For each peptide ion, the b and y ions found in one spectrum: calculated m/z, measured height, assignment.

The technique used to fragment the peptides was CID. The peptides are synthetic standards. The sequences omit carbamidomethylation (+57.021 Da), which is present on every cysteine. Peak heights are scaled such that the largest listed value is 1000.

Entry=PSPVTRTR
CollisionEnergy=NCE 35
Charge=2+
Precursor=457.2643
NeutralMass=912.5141
# mz Intensity annotation
175.119 180 y1+
185.092 90 b2+
276.167 40 y2+
365.222 1000 y6++
370.208 50 b7++
381.213 50 b4+
408.738 220 y7++
432.268 40 y3+
482.261 40 b5+
533.315 40 y4+
632.384 30 y5+
638.362 20 b6+
729.437 130 y6+
739.410 90 b7+
816.469 40 y7+

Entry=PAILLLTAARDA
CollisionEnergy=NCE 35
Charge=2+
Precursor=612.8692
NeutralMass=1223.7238
# mz Intensity annotation
282.181 60 b3+
361.183 50 y3+
395.265 260 b4+
432.220 140 y4+
503.257 160 y5+
508.349 290 b5+
510.832 280 b10++
564.343 70 y11++
568.345 220 b11++
604.305 1000 y6+
621.433 60 b6+
717.389 200 y7+
722.481 90 b7+
793.518 50 b8+
830.473 120 y8+
864.555 40 b9+
943.557 60 y9+
1020.656 50 b10+
1056.641 20 y10+

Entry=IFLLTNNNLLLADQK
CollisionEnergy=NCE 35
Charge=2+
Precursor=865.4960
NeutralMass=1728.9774
# mz Intensity annotation
261.160 120 b2+
275.171 160 y2+
374.244 330 b3+
390.198 450 y3+
457.769 90 y8++
461.235 760 y4+
487.328 100 b4+
571.812 40 y10++
574.320 870 y5+
588.376 60 b5+
622.336 50 y11++
678.878 140 y12++
687.404 560 y6+
702.419 60 b6+
735.420 400 y13++
800.488 250 y7+
808.954 40 y14++
816.461 80 b7+
914.531 260 y8+
930.504 70 b8+
1028.573 340 y9+
1043.588 220 b9+
1142.616 580 y10+
1156.672 340 b10+
1243.664 1000 y11+
1269.757 350 b11+
1340.794 310 b12+
1356.748 280 y12+
1455.821 150 b13+
1469.832 80 y13+
1583.879 50 b14+

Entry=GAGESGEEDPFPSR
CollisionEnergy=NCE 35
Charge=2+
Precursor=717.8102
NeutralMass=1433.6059
# mz Intensity annotation
262.151 40 y2+
315.130 50 b4+
359.204 360 y3+
402.162 70 b5+
424.201 40 y7++
459.183 30 b6+
488.722 30 y8++
506.272 70 y4+
517.233 20 y9++
560.749 120 y10++
588.226 140 b7+
603.325 1000 y5+
625.270 60 y11++
653.781 200 y12++
689.299 300 y13++
832.296 430 b9+
847.394 250 y7+
929.348 20 b10+
976.437 110 y8+
1033.458 220 y9+
1076.417 330 b11+
1120.491 310 y10+
1173.469 130 b12+
1260.501 60 b13+
1306.555 20 y12+

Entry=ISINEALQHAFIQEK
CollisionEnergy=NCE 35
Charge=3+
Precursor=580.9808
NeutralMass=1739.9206
# mz Intensity annotation
201.123 70 b2+
428.250 20 b4+
436.735 40 y7++
500.764 20 y8++
503.769 20 b9++
517.298 20 y4+
539.288 30 b10++
557.293 120 b5+
592.825 180 y10++
628.330 10 b6+
657.346 150 y11++
664.366 30 y5+
714.367 670 y12++
735.404 30 y6+
770.910 950 y13++
814.426 1000 y14++
872.462 20 y7+

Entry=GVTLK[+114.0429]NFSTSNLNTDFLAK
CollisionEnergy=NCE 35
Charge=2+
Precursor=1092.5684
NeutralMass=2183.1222
# mz Intensity annotation
331.234 50 y3+
371.229 70 b4+
478.302 330 y4+
518.277 10 y9++
531.783 20 b9++
561.793 10 y10++
575.299 20 b10++
593.329 140 y5+
612.317 10 y11++
613.367 370 b5+
632.320 10 b11++
688.862 10 b12++
694.377 220 y6+
727.410 150 b6+
729.367 30 y13++
786.389 20 y14++
796.407 30 b14++
808.420 500 y7+
853.921 20 b15++
874.478 420 b7+
907.458 480 y15++
921.504 240 y8+
927.455 130 b16++
961.510 220 b8+
964.000 300 y16++
983.997 50 b17++
1014.523 460 y17++
1019.516 50 b18++
1035.547 780 y9+
1062.558 240 b9+
1064.058 110 y18++
1122.579 590 y10+
1149.590 120 b10+
1223.627 540 y11+
1263.633 80 b11+
1310.659 1000 y12+
1376.717 200 b12+
1457.727 540 y13+
1490.760 100 b13+
1571.770 790 y14+
1591.807 50 b14+
1706.834 150 b15+
1813.908 100 y15+
1853.903 80 b16+
1966.987 80 b17+

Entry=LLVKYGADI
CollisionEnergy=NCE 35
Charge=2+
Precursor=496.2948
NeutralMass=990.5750
# mz Intensity annotation
227.175 360 b2+
227.673 50 b4++
247.129 40 y2+
326.244 60 b3+
383.211 20 y7++
430.747 80 b8++
439.753 20 y8++
454.339 30 b4+
538.251 50 y5+
617.402 20 b5+
666.346 150 y6+
674.424 10 b6+
745.461 60 b7+
765.414 1000 y7+
860.488 110 b8+
878.498 30 y8+

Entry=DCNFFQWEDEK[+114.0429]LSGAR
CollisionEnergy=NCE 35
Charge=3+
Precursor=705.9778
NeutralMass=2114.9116
# mz Intensity annotation
246.156 20 y2+
276.065 160 b2+
303.178 70 y3+
373.219 80 y6++
390.210 340 y4+
437.741 40 y7++
495.254 140 y8++
503.294 270 y5+
537.176 220 b4+
559.775 260 y9++
652.815 380 y10++
684.245 180 b5+
716.844 60 y11++
745.432 80 y6+
790.379 1000 y12++
807.320 70 b11++
812.303 80 b6+
863.862 630 b12++
874.474 60 y7+
907.378 30 b13++
920.934 680 y14++
935.889 30 b14++
971.407 40 b15++
989.501 60 y8+
998.383 40 b7+
1118.544 30 y9+
1127.425 50 b8+
1242.452 10 b9+
1304.623 20 y10+
1371.495 10 b10+

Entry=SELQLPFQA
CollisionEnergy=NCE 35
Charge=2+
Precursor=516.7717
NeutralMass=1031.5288
# mz Intensity annotation
217.082 20 b2+
218.114 30 y2+
330.166 70 b3+
365.182 30 y3+
458.225 330 b4+
462.235 1000 y4+
571.309 920 b5+
575.319 380 y5+
668.361 20 b6+
703.377 20 y6+
815.430 30 b7+
816.461 20 y7+

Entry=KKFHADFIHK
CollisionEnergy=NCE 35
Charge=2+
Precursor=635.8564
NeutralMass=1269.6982
# mz Intensity annotation
257.197 20 b2+
284.172 220 y2+
364.198 10 b6++
365.698 20 y6++
397.256 90 y3+
434.227 30 y7++
437.732 40 b7++
494.274 110 b8++
507.761 10 y8++
541.325 20 b4+
544.324 470 y4+
562.804 40 b9++
571.809 50 y9++
612.362 70 b5+
659.351 10 y5+
727.389 50 b6+
867.447 20 y7+
874.457 540 b7+
987.541 1000 b8+
1124.600 120 b9+
1142.611 90 y9+

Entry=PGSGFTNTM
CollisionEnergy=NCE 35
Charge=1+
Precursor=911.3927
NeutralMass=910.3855
# mz Intensity annotation
299.135 56 b4+
365.149 69 y3+
446.203 514 b5+
466.197 97 y4+
547.251 514 b6+
613.265 139 y5+
661.294 986 b7+
670.286 69 y6+
757.319 208 y7+
762.342 1000 b8+
814.340 208 y8+

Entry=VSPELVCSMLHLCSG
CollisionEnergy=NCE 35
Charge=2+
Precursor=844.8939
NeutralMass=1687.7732
# mz Intensity annotation
323.102 40 y3+
413.203 20 b4+
436.186 20 y4+
526.287 60 b5+
573.245 80 y5+
582.254 10 y10++
625.356 110 b6+
627.305 70 b11++
683.846 30 b12++
686.329 70 y6+
703.317 20 y12++
751.844 1000 y13++
763.862 290 b13++
785.386 90 b7+
795.360 100 y14++
807.378 210 b14++
817.370 210 y7+
872.418 20 b8+
904.402 80 y8+
1003.459 40 b9+
1064.432 160 y9+
1116.543 90 b10+
1163.501 60 y10+
1253.602 50 b11+
1276.585 30 y11+
1366.686 80 b12+

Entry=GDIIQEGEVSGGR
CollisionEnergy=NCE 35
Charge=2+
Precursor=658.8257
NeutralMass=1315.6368
# mz Intensity annotation
232.140 40 y2+
286.140 280 b3+
289.162 230 y3+
376.194 670 y4+
399.224 360 b4+
459.717 50 y9++
475.262 440 y5+
516.259 340 y10++
527.282 240 b5+
572.801 160 y11++
604.305 160 y6+
713.346 100 b7+
790.369 720 y8+
842.389 260 b8+
918.428 1000 y9+
941.457 560 b9+
1028.490 330 b10+
1031.512 170 y10+
1085.511 30 b11+
1142.532 20 b12+

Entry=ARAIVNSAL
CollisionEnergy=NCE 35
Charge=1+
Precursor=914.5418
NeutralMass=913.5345
# mz Intensity annotation
299.183 105 b3+
412.267 158 b4+
503.282 105 y5+
511.335 316 b5+
625.378 474 b6+
712.410 474 b7+
783.447 1000 b8+
843.505 105 y8+